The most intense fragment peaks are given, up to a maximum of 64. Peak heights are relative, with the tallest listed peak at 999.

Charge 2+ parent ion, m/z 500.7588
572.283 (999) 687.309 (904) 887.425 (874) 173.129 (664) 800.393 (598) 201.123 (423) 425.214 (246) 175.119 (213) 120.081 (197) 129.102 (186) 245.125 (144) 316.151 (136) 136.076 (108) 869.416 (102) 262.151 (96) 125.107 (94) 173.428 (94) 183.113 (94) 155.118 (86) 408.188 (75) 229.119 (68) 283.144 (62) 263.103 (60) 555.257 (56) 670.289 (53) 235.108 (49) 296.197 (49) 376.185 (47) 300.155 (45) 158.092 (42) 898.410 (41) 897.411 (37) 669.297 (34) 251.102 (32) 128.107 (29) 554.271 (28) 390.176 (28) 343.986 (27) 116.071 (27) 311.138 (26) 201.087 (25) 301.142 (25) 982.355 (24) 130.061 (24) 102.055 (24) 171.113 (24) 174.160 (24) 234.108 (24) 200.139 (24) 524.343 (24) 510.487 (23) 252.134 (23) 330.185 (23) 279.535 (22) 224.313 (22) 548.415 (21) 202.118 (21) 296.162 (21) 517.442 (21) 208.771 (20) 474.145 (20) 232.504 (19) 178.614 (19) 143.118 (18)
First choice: LSLDFYSR - very high, 99%
PTMs: none
Precursor mass error: +0.5 ppm
Share of listed intensity explained: 84%
Cleavages seen: 7 of 7
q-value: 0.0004
Residues whose order the peaks leave open: none
Fragment matches: 120.08 -> imm F | 136.08 -> imm Y | 158.09 -> y1-NH3 | 173.13 -> a2 | 175.12 -> y1 | 183.11 -> b2-H2O | 201.12 -> b2 | 229.12 -> internal LD | 235.11 -> internal DF-CO | 245.13 -> y2-NH3 | 251.10 -> internal YS | 262.15 -> y2 | 263.10 -> internal DF | 283.14 -> internal FY-CO | 296.20 -> b3-H2O | 311.14 -> internal FY | 316.15 -> internal SLD | 376.19 -> internal LDF | 408.19 -> y3-NH3 | 425.21 -> y3 | 554.27 -> y4-H2O | 555.26 -> y4-NH3 | 572.28 -> y4 | 669.30 -> y5-H2O | 670.29 -> y5-NH3 | 687.31 -> y5 | 800.39 -> y6 | 869.42 -> y7-H2O | 887.43 -> y7

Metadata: Protein cleavage by trypsin. Spectra were acquired by HCD fragmentation; the instrument was Orbitrap Fusion.